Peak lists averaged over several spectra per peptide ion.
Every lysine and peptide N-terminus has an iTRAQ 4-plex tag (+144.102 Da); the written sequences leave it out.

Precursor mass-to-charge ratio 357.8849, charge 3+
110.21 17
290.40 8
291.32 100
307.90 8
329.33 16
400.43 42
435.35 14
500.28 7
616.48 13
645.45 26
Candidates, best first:
  TTSPIHK: tentative
Labelled peaks:
291.32,y1
329.33,b2-H2O
110.21,H immonium

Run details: The material is from Arabidopsis thaliana. For these spectra the fragmentation method was CID. The fragment scans are low resolution (about ±0.5 m/z).